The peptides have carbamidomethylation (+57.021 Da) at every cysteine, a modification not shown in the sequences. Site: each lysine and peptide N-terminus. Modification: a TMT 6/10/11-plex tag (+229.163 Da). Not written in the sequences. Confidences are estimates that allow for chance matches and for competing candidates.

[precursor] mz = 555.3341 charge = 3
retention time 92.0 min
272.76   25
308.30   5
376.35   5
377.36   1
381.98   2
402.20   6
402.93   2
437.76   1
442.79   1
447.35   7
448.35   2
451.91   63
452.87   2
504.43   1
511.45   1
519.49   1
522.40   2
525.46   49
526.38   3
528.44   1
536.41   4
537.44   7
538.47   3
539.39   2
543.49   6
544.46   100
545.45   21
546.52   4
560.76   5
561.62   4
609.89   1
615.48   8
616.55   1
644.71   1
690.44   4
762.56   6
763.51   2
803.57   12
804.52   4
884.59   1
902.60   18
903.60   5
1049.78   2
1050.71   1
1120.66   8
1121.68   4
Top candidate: SMLELVFAPAK
Probability: 99%
Elemental formula: C72[13C]8H132N14[15N]2O19S
Precursor error: +1.2 ppm
Matched intensity: 85%
Backbone bonds with an ion: 7 of 10
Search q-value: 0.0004
Residues whose order the peaks leave open: S1-E4
Annotation:
272.76   25 <y3^2+>
308.30   5 <y4^2+>
376.35   5 <y1>
377.36   1 <y1 13C>
381.98   2 <y5^2+>
402.20   6 <?>
402.93   2 <?>
437.76   1 <?>
442.79   1 <?>
447.35   7 <y2>
448.35   2 <?>
451.91   63 <b6^2+>
452.87   2 <?>
504.43   1 <?>
511.45   1 <?>
519.49   1 <?>
522.40   2 <?>
525.46   49 <b7^2+>
526.38   3 <?>
528.44   1 <?>
536.41   4 <?>
537.44   7 <?>
538.47   3 <?>
539.39   2 <?>
543.49   6 <?>
544.46   100 <y3>
545.45   21 <y3 13C>
546.52   4 <?>
560.76   5 <?>
561.62   4 <?>
609.89   1 <?>
615.48   8 <y4>
616.55   1 <y4 13C>
644.71   1 <?>
690.44   4 <b4>
762.56   6 <y5>
763.51   2 <y5 13C>
803.57   12 <b5>
804.52   4 <b5 13C>
884.59   1 <?>
902.60   18 <b6>
903.60   5 <b6 13C>
1049.78   2 <b7>
1050.71   1 <b7 13C>
1120.66   8 <b8>
1121.68   4 <b8 13C>

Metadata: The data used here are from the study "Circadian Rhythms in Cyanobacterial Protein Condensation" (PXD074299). The sample material stems from Synechococcus elongatus PCC 7942 = FACHB-805. Conditions of this sample: strain: PCC 7942; time: dusk; extract: soluble supernatant fraction. Protease for the digest: trypsin. How were the spectra acquired? On Orbitrap Fusion Lumos, using CID. Expect fragment mass errors of up to 0.5 m/z.